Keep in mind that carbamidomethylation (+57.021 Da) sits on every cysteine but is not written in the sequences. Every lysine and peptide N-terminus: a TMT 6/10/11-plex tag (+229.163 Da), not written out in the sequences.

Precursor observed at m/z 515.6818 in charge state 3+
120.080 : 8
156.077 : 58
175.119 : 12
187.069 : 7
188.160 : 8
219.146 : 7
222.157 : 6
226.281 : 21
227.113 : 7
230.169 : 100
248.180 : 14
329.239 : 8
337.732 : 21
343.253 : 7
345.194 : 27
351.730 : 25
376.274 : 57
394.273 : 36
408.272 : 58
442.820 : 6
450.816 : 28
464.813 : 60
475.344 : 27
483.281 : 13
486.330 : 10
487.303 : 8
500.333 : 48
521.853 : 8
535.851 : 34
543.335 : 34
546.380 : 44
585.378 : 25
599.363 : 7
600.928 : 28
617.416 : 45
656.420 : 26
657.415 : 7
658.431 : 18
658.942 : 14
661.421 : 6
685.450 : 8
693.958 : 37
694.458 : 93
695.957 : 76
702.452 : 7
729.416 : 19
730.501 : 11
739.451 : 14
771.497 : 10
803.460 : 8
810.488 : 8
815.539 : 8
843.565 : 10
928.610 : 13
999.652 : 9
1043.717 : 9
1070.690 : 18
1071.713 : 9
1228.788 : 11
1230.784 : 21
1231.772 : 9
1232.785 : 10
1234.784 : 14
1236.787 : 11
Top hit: DKLLAAVK
Reliability: near certain, 99%
Molecular formula: C63[13C]12H132N13[15N]3O17
Bond coverage: 7 of 7
Residues whose order the peaks leave open: none
Fragment assignments: 230.169 intact tag | 345.194 b1 | 351.730 b2++ | 376.274 y1 | 408.272 b3++ | 464.813 b4++ | 475.344 y2 | 500.333 b5++ | 535.851 b6++ | 546.380 y3 | 585.378 b7++ | 600.928 y7++ | 617.416 y4 | 702.452 b2 | 730.501 y5 | 815.539 b3 | 928.610 b4 | 999.652 b5 | 1070.690 b6

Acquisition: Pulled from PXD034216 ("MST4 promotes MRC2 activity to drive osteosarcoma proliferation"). The sample was prepared from Homo sapiens. Sample details: strain: SaOS-2; material: osteosarcoma cells; tmt mix: MST4 overexpression and empty vector control, three replicates each. Proteolysis: trypsin. Spectra were acquired by HCD fragmentation; the instrument was Orbitrap Fusion.